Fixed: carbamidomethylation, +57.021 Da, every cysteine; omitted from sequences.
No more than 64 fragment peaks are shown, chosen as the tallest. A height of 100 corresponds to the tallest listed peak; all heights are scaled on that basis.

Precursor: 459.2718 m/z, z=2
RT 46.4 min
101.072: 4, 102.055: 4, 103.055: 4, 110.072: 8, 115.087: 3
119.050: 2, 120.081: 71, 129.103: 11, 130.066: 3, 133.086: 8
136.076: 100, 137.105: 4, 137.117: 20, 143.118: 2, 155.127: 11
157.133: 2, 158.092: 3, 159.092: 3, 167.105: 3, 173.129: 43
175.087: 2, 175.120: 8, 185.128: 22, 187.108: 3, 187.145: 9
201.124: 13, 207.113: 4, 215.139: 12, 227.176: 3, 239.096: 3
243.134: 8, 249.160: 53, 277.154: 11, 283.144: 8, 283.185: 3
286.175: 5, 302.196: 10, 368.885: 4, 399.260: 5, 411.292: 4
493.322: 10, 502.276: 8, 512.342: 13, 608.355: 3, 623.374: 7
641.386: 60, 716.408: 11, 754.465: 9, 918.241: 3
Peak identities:
185.13	y1
286.18	y2
399.26	y3
512.34	y4
641.39	y5
754.47	y6
277.15	b2
623.37	y5-H2O
249.16	a2
187.15	LT-CO internal
215.14	LT internal
227.18	LL internal
243.13	IE internal
102.06	immonium E
136.08	immonium Y
Peptide matches:
1. YIELLTR(+10) (near certain)
Chemical formula: C36[13C]6H70N6[15N]4O12
Precursor error: +3.6 ppm
Cleavages seen: 6 of 6
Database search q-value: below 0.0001
Protein match: Desmoplakin (DSP, P15924)
Protein positions: 1003-1009
Residues whose order the peaks leave open: none

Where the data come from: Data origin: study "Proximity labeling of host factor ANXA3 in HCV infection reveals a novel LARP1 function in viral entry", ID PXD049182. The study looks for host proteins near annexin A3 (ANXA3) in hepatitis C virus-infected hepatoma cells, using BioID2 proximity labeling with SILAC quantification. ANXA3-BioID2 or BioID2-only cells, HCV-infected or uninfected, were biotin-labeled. Experimental condition: organism: Homo sapiens; hepatitis C virus; strain: Huh7.5; material: cell lysate streptavidin pull-down; extract: biotinylated proteins, streptavidin enrichment, in-gel trypsin digest. enzyme=trypsin. Recorded with HCD fragmentation (instrument: Q Exactive).